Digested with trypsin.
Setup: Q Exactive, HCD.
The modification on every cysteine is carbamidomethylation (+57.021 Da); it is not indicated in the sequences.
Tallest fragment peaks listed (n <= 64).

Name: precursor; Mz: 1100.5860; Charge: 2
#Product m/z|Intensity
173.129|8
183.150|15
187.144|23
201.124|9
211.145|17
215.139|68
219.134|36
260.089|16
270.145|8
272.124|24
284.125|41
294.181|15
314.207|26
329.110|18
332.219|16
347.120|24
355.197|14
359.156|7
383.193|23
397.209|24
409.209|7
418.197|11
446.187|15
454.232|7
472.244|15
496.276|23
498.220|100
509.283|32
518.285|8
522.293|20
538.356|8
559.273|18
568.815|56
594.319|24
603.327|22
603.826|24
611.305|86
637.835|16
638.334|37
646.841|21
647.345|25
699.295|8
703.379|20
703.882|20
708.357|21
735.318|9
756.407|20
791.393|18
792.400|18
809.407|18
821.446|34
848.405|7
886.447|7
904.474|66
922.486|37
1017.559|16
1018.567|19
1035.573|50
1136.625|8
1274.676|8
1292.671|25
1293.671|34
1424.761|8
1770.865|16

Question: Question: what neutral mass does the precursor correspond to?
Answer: The m/z less the proton mass (1.00728), all multiplied by 2, is 2199.157 Da.

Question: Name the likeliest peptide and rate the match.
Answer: IPADVDPLTITSSLSSDGVLTV
Probability: 99%

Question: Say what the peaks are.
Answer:
a2: 183.150
y2-H2O: 201.124
b2: 211.145
y2: 219.134
SDG internal: 260.089
DGV internal: 272.124
PAD internal: 284.125
y3-H2O: 314.207
y3: 332.219
SSDG internal: 347.120
SDGV internal: 359.156
PADV internal: 383.193
b4: 397.209
b5: 496.276
PADVD internal: 498.220
b6: 611.305
b7: 708.357
b8: 821.446
b9-H2O: 904.474
b9: 922.486
b10-H2O: 1017.559
b10-H2O M+1: 1018.567
b10: 1035.573
b11: 1136.625
b13-H2O: 1292.671
b13-H2O M+1: 1293.671